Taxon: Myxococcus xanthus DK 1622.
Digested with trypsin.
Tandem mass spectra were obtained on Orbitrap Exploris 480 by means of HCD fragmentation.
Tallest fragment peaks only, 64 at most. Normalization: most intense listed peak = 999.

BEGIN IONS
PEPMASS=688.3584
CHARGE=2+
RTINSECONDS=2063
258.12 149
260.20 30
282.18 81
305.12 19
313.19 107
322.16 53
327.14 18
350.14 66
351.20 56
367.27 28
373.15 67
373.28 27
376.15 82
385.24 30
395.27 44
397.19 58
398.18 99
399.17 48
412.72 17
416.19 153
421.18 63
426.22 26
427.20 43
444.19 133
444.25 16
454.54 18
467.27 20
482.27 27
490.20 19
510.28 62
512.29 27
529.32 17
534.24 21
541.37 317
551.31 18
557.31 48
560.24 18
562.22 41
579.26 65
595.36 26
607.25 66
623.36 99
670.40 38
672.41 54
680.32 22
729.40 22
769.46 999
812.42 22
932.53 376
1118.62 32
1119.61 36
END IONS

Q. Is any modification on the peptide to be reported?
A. No, there is none to report.

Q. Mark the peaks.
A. 260.20 y2 | 282.18 int(PAL) | 373.15 int(DAW) | 373.28 y3 | 385.24 y7^2+ | 395.27 int(PALL) | 397.19 int(PMPA) | 444.19 b4 | 510.28 int(PMPAL) | 541.37 y5 | 579.26 a5 | 607.25 b5 | 623.36 int(PMPALL) | 672.41 y6 | 769.46 y7 | 932.53 y8

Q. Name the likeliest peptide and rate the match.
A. ADAWYPMPALLK
ID confidence: 0.99